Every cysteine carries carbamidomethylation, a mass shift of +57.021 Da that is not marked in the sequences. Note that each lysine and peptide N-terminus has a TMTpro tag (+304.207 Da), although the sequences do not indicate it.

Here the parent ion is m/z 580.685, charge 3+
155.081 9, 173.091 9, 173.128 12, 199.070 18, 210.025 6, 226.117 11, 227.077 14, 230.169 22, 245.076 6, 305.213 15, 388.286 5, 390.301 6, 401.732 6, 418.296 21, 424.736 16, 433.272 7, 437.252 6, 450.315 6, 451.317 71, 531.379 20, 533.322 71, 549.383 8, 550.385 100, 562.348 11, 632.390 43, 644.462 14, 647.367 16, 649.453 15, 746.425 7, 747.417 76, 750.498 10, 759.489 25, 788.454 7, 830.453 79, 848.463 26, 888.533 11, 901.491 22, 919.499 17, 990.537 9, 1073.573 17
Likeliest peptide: LDVDTAATVVK [0.99]
Molecular formula: C65[13C]14H136N14[15N]4O24
Calculated mass: 1739.0326 Da
Matched intensity: 71%
Bond coverage: 10 of 10
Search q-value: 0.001
Measured neutral mass: 1739.033 Da
Order not shown by the fragments: none
Fragment assignments:
int(TA-18) 155.081
int(TA) 173.091
intact tag 305.213
a(1) 390.301
b(1) 418.296
y(1) 451.317
b(2) 533.322
y(2) 550.385
b(3) 632.390
y(3) 649.453
b(4) 747.417
y(4) 750.498
b(5)-18 830.453
b(5) 848.463
b(6)-18 901.491
b(6) 919.499
b(7) 990.537
b(8)-18 1073.573

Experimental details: For digestion, trypsin was used. Acquisition was done on Orbitrap Exploris 480. Note that fragments of known charge are reported as if singly charged.